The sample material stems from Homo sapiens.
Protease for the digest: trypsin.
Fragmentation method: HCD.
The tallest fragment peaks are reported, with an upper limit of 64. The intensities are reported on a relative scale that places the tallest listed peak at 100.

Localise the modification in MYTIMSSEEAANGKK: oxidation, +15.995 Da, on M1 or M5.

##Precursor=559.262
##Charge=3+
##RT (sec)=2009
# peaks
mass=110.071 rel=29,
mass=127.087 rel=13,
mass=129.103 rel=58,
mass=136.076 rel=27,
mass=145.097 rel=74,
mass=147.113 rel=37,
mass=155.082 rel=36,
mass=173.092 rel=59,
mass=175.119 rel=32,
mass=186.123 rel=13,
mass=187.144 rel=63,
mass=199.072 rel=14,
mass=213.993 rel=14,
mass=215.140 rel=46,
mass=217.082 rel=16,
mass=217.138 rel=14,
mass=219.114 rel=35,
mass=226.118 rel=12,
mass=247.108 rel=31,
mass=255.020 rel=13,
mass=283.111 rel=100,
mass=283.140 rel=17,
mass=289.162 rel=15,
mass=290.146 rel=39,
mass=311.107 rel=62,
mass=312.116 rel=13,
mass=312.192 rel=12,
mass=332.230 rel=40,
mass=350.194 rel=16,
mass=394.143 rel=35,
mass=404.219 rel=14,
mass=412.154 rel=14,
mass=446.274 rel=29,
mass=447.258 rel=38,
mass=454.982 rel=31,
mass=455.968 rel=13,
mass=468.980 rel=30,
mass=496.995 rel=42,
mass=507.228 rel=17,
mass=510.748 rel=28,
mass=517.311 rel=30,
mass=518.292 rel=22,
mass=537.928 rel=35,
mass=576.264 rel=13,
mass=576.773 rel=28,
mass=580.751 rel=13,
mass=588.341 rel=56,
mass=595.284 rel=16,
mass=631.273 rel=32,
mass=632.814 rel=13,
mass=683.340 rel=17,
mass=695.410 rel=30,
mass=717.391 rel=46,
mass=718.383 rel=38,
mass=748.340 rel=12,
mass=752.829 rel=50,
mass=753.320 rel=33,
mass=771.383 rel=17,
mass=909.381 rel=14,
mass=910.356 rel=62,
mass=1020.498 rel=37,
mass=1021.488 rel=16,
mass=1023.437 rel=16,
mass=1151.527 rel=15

There is a fit between b_2 at 311.107, y_13^2+ at 683.340 and y_11 at 1151.527 and M1, and none between b_2 at 311.107, y_13^2+ at 683.340 and y_11 at 1151.527 and M5. The answer is M1, corresponding to M(ox)YTIMSSEEAANGKK.

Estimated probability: 99%
Labelled peaks: 283.111: a_2 | 311.107: b_2 | 129.103: y_1-H2O | 588.341: y_6 | 717.391: y_7 | 332.230: y_3 | 1020.498: y_10 | 147.113: y_1 | 394.143: b_3-H2O | 537.928: p-CH4SO^3+ | 247.108: b_2-CH4SO | 517.311: y_5 | 446.274: y_4 | 510.748: y_10^2+ | 136.076: immonium Y | 507.228: b_4-H2O | 683.340: y_13^2+ | 350.194: y_7-H2O^2+ | 1151.527: y_11 | 412.154: b_3 | 576.264: y_11^2+ | 632.814: y_12^2+